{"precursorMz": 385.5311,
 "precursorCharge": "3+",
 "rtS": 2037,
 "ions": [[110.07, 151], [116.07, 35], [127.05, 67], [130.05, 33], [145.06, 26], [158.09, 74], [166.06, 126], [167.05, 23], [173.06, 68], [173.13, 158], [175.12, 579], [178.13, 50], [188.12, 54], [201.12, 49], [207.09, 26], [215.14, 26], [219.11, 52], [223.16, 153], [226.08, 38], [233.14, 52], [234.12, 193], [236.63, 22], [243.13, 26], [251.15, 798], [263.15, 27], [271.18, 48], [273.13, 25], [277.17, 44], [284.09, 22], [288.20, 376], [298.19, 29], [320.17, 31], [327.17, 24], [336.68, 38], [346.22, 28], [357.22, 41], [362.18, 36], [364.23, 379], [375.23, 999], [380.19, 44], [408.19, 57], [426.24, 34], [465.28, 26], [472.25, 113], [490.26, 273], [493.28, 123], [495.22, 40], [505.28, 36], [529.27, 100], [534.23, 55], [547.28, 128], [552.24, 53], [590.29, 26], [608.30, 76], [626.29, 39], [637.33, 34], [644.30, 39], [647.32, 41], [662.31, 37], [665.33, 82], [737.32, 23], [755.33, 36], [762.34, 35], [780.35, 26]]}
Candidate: LHIEDGDSIR
Est. probability: 99%
PTMs: none | Theoretical neutral mass: 1153.5728 Da | Error: -1.1 ppm | Matched intensity: 81% | Organism: Homo sapiens | Precursor neutral mass: 1153.571 Da
Peak assignments: [(110.07, "Imm-H"), (145.06, "int DG-CO"), (158.09, "y1-NH3"), (173.06, "int DG"), (173.13, "int SI-CO"), (175.12, "y1"), (188.12, "y3^2+"), (201.12, "int SI"), (215.14, "int IE-CO"), (223.16, "a2"), (236.63, "y4-H2O^2+"), (243.13, "int IE"), (251.15, "b2"), (271.18, "y2-NH3"), (288.20, "y2"), (346.22, "b3-H2O"), (357.22, "y3-H2O"), (362.18, "int HIE-H2O"), (364.23, "b3"), (375.23, "y3"), (380.19, "int HIE"), (465.28, "a4"), (472.25, "y4-H2O"), (490.26, "y4"), (493.28, "b4"), (495.22, "int HIED"), (529.27, "y5-H2O"), (547.28, "y5"), (590.29, "b5-H2O"), (608.30, "b5"), (637.33, "a6"), (644.30, "y6-H2O"), (647.32, "b6-H2O"), (662.31, "y6"), (665.33, "b6"), (762.34, "b7-H2O"), (780.35, "b7")]

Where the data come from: Material from Homo sapiens was analysed. Frag. method: HCD.